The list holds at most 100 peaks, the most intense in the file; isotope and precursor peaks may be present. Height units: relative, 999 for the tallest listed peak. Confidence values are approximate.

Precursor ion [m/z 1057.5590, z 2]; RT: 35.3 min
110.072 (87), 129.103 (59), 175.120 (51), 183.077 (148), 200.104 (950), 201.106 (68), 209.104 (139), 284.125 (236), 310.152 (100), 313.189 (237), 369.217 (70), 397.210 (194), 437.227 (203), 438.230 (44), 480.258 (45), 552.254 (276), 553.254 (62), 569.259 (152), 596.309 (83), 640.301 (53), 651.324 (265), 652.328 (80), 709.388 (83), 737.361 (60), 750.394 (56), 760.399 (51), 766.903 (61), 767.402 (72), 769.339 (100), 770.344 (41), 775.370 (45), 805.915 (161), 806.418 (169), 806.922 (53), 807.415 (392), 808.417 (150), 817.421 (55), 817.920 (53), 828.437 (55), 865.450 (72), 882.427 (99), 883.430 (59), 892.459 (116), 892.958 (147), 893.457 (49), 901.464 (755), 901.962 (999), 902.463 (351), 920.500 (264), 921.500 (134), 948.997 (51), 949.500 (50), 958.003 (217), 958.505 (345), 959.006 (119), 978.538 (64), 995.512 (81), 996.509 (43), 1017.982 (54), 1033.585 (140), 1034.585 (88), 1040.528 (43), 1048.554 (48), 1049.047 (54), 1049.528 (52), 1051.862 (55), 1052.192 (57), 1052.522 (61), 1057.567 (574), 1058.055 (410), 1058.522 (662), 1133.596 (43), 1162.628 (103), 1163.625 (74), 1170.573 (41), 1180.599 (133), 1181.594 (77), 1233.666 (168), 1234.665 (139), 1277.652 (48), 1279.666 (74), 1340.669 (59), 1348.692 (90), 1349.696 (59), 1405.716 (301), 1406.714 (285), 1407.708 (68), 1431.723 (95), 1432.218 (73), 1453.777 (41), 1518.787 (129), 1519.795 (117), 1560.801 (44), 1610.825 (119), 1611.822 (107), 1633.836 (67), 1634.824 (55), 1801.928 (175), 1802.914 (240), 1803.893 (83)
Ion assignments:
437.23	y3 +HH(ox)K
552.25	y4 +D
651.32	y5 +V
750.39	y6 +V
807.42	y7 +G
920.50	y8 +L
1033.59	y9 +I
1162.63	y10 +E
1233.67	y11 +A
1348.69	y12 +D
1405.72	y13 +G
1518.79	y14 +L
1633.84	y15 +D
817.42	y15^2+
1801.93	y17 +PA
901.46	y17^2+
958.00	y18^2+ +L
200.10	b2 +AQ
313.19	b3 +L
596.31	b6 +PAD
709.39	b7 +L
129.10	y1-H2O
892.46	y17-H2O^2+
892.96	y17-NH3^2+
949.00	y18-H2O^2+
183.08	b2-NH3
1048.55	parent-H2O^2+
284.13	int. PAD
397.21	int. LPAD
569.26	int. PADLGD
110.07	imm(H)
201.11	b2 isotope
438.23	y3 isotope
553.25	y4 isotope
652.33	y5 isotope
808.42	y7 isotope
817.92	y15^2+ isotope
893.46	y17-NH3^2+ isotope
901.96	y17^2+ isotope
902.46	y17^2+ 2nd isotope
921.50	y8 isotope
949.50	y18-H2O^2+ isotope
958.51	y18^2+ isotope
959.01	y18^2+ 2nd isotope
1034.59	y9 isotope
1049.05	parent-H2O^2+ isotope
1163.63	y10 isotope
1234.67	y11 isotope
1349.70	y12 isotope
1406.71	y13 isotope
1407.71	y13 2nd isotope
1519.80	y14 isotope
Matches:
* AQLPADLGDAEILGVVDHH(ox)K | 0.70

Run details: The study covers Nitratidesulfovibrio vulgaris str. Hildenborough and Methanococcus maripaludis S2. Cleavage enzyme: trypsin. Precursors were fragmented using HCD; instrument: Orbitrap Exploris 480.